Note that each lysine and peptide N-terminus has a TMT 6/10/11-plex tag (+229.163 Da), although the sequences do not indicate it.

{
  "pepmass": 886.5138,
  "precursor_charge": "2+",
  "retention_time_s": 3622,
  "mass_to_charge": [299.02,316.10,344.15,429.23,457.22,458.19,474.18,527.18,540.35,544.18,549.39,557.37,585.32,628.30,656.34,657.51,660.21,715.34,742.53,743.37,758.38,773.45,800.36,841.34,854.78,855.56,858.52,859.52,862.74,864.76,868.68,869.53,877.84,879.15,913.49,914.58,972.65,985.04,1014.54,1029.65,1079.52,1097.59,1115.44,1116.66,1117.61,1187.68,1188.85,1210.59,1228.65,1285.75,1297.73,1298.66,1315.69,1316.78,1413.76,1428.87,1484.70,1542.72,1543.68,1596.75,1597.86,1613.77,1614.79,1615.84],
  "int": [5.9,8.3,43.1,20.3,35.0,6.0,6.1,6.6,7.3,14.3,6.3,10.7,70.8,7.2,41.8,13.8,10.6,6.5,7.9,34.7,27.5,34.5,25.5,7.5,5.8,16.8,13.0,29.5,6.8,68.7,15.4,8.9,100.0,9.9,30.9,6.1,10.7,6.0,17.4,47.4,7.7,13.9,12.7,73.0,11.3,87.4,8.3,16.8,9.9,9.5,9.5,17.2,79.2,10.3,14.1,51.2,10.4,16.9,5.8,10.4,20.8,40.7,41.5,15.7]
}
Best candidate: NLQASGLTTLGQALR
Chance of being right: 0.99
Formula: C73[13C]4H135N22[15N]O24
Mass error: -1.4 ppm
Explained intensity: 73%
Measured neutral mass: 1771.013 Da
Peaks accounted for: 544.18: y5, 758.38: y7, 859.52: y8, 972.65: y9, 1029.65: y10, 1116.66: y11, 1187.68: y12, 1315.69: y13, 1428.87: y14, 344.15: b1, 457.22: b2, 585.32: b3, 656.34: b4, 743.37: b5, 800.36: b6, 913.49: b7, 1014.54: b8, 1115.44: b9, 1228.65: b10, 1285.75: b11, 1413.76: b12, 1484.70: b13, 1597.86: b14, 527.18: y5-NH3, 841.34: y8-H2O, 1297.73: y13-H2O, 1298.66: y13-NH3, 1097.59: b9-H2O, 1210.59: b10-H2O, 316.10: a1, 429.23: a2, 557.37: a3, 628.30: a4, 877.84: prec-H2O 2+, 458.19: b2 isotope, 914.58: b7 isotope, 1117.61: y11 isotope, 1188.85: y12 isotope, 1316.78: y13 isotope

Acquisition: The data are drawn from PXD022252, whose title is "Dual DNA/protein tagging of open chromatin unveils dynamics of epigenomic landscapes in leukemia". Source species: Homo sapiens. Sample conditions: material: nuclear lysate; extract: streptavidin enrichment of biotin-tagged chromatin proteins. The digestion used trypsin. Measured on LTQ Orbitrap (CID). MS2 resolution: low (0.5 m/z tolerance).